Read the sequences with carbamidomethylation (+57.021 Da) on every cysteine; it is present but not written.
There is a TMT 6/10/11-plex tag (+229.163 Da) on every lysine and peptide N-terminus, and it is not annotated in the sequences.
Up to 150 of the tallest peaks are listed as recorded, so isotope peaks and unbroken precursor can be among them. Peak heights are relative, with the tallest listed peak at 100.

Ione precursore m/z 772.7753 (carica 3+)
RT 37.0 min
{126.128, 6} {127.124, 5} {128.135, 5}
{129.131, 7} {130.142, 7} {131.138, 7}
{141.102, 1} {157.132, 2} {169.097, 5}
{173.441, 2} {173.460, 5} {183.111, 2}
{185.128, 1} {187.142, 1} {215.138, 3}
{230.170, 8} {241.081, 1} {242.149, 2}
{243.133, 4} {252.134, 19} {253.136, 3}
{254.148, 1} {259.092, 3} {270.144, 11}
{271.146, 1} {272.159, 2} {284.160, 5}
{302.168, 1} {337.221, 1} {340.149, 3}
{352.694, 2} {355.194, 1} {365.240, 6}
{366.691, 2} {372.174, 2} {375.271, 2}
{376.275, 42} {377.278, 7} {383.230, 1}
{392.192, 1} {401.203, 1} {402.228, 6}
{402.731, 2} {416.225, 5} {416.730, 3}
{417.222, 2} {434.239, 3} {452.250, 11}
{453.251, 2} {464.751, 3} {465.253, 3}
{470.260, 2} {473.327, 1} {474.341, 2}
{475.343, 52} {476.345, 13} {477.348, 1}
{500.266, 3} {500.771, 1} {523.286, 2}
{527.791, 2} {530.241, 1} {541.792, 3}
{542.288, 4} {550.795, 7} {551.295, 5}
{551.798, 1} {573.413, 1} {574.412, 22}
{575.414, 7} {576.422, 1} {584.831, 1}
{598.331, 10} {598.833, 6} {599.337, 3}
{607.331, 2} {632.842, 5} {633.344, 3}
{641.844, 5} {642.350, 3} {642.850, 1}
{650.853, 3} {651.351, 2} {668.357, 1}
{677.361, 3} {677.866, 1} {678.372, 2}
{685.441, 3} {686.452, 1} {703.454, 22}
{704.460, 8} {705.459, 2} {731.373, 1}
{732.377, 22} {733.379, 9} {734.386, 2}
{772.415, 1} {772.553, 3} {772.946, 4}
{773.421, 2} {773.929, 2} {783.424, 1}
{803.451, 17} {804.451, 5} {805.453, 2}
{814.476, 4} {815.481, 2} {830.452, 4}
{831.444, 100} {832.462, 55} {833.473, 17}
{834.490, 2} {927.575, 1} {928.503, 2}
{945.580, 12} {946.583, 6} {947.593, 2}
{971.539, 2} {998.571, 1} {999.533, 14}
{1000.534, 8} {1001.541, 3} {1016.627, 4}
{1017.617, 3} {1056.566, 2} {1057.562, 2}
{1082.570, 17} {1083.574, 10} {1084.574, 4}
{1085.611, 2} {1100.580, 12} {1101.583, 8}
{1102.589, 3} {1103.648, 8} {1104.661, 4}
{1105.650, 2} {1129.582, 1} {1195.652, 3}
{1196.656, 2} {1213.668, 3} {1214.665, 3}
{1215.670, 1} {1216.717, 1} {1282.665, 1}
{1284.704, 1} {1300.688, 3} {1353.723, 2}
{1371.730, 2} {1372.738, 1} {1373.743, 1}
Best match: Q[Ammonia-loss]LDYVPATISALEEVVK
Match confidence: fair, 70%
Next best: none of these (speculative, 30%)
Peaks accounted for: 126.128 -> tag reporter, 127.124 -> tag reporter, 128.135 -> tag reporter, 129.131 -> tag reporter, 130.142 -> tag reporter, 131.138 -> tag reporter, 141.102 -> PA-CO internal, 157.132 -> AL-CO internal, 169.097 -> PA internal, 185.128 -> AL internal, 187.142 -> TI-CO internal, 215.138 -> TI internal, 230.170 -> cleaved tag, 241.081 -> EE-H2O internal, 243.133 -> LE internal, 252.134 -> PAT-H2O internal, 253.136 -> PAT-H2O internal M+1, 254.148 -> ISA-H2O internal, 259.092 -> EE internal, 270.144 -> PAT internal, 271.146 -> PAT internal M+1, 272.159 -> ISA internal, 284.160 -> TIS-H2O internal, 302.168 -> TIS internal, 372.174 -> LEE internal, 376.275 -> y1+, 377.278 -> y1+ M+1, 383.230 -> PATI internal, 401.203 -> SALE internal, 470.260 -> PATIS internal, 475.343 -> y2+, 476.345 -> y2+ M+1, 477.348 -> y2+ M+2, 574.412 -> y3+, 575.414 -> y3+ M+1, 576.422 -> y3+ M+2, 685.441 -> y4-H2O+, 703.454 -> y4+, 704.460 -> y4+ M+1, 705.459 -> y4+ M+2, 732.377 -> b4+, 733.379 -> b4+ M+1, 734.386 -> b4+ M+2, 803.451 -> a5+, 804.451 -> a5+ M+1, 805.453 -> a5+ M+2, 831.444 -> b5+, 927.575 -> y6-H2O+, 928.503 -> b6+, 945.580 -> y6+, 946.583 -> y6+ M+1, 947.593 -> y6+ M+2, 971.539 -> a7+, 999.533 -> b7+, 1000.534 -> b7+ M+1, 1001.541 -> b7+ M+2, 1016.627 -> y7+, 1082.570 -> b8-H2O+, 1083.574 -> b8-H2O+ M+1, 1084.574 -> b8-H2O+ M+2, 1100.580 -> b8+, 1101.583 -> b8+ M+1, 1102.589 -> b8+ M+2, 1103.648 -> y8+, 1104.661 -> y8+ M+1, 1195.652 -> b9-H2O+, 1196.656 -> b9-H2O+ M+1, 1213.668 -> b9+, 1214.665 -> b9+ M+1, 1215.670 -> b9+ M+2, 1300.688 -> b10+, 1353.723 -> b11-H2O+, 1371.730 -> b11+, 1372.738 -> b11+ M+1, 1373.743 -> b11+ M+2

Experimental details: Taxonomy: Arabidopsis thaliana. For digestion, trypsin was used. Instrument: Q Exactive, HCD.